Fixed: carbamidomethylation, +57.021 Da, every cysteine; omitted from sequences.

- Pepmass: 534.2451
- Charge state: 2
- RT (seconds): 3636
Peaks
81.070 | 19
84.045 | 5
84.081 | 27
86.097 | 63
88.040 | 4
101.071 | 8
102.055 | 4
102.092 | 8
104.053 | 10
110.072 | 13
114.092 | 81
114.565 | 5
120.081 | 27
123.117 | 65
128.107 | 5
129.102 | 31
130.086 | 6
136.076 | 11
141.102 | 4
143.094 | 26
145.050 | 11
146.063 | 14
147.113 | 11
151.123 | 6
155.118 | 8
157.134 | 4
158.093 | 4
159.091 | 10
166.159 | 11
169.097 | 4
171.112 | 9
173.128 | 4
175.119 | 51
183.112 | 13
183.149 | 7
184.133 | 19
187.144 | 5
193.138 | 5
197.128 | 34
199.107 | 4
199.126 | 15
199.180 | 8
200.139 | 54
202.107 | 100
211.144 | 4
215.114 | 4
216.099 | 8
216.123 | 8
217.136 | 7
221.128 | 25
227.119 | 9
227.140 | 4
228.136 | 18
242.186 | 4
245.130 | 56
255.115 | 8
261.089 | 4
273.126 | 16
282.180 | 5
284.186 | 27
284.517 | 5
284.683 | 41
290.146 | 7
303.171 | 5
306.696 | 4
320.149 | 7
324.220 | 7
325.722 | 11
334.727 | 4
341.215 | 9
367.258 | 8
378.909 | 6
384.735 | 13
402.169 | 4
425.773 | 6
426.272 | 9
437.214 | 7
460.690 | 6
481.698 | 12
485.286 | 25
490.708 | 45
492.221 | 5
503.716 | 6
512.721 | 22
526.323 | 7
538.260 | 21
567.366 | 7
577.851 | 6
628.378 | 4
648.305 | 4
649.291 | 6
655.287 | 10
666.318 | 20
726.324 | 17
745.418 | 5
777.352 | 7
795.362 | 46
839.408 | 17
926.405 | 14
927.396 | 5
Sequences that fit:
1) (+42.01)-VMEQTFDR (0.85)
Share of listed intensity explained: 27%; Source protein: Arginase-2, mitochondrial (Arg2, O08691); Location: 230-237; Taxon: Mus musculus
Fragment matches: Imm-E-H2O 84.045, Imm-D 88.040, Imm-Q 101.071, Imm-E 102.055, Imm-M 104.053, a1 114.092, Imm-F 120.081, y1-NH3 158.093, y1 175.119, a2 245.130, b2-H2O 255.115, b2 273.126, y2 290.146, b3 402.169, y3 437.214, y4 538.260, y5-H2O 648.305, y5-NH3 649.291, y5 666.318, y6-H2O 777.352, y6 795.362, y7 926.405

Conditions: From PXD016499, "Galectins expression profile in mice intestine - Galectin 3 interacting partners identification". Taxon: Mus musculus. Experimental condition: strain: C57BL/6; material: jejunum enterocytes. The protease here was trypsin. Ion dissociation was performed by HCD.